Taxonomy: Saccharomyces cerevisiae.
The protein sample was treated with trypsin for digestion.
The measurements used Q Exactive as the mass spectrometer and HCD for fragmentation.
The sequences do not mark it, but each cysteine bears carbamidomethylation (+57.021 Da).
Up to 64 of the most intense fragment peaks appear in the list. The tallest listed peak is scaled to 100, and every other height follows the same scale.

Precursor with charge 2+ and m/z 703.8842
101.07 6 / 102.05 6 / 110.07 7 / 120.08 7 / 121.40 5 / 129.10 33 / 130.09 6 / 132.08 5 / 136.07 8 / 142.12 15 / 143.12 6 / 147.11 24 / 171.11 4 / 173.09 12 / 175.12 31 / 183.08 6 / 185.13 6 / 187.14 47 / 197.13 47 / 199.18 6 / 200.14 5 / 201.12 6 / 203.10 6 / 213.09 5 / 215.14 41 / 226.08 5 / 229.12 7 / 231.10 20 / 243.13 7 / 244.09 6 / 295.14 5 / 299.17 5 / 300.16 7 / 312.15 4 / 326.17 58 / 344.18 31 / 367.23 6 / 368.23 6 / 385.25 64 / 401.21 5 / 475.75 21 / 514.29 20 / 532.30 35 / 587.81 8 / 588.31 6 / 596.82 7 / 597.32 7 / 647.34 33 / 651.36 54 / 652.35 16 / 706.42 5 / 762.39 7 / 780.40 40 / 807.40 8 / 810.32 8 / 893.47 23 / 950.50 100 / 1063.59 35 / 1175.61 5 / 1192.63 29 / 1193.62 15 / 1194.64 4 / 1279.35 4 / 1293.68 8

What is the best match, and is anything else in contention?
1. ITELGLEHEPLR (99%)

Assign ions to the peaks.
- y8, 950.50
- y3, 385.25
- b3-18, 326.17
- y5, 651.36
- b2-18, 197.13
- a2, 187.14
- b2, 215.14
- y6, 780.40
- y9^2+, 532.30
- y9, 1063.59
- y11^2+, 647.34
- y1, 175.12
- b3, 344.18
- y10, 1192.63
- b8, 893.47
- y8^2+, 475.75
- int. TE, 231.10
- y10-18^2+, 587.81
- y11, 1293.68
- int. ELG, 300.16
- y10^2+ iso1, 597.32
- int. EL, 243.13
- y10^2+, 596.82
- immonium H, 110.07
- y6-18, 762.39
- int. TE-28, 203.10
- int. LG-28, 143.12
- y10-17^2+, 588.31
- y3-17, 368.23
- immonium E, 102.05
- int. TELG, 401.21
- y10-17, 1175.61
- int. TE-18, 213.09
- int. LG, 171.11

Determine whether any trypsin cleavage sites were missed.
Zero.

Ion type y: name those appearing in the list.
y1, y3, y5, y6, y8, y9, y10 and y11.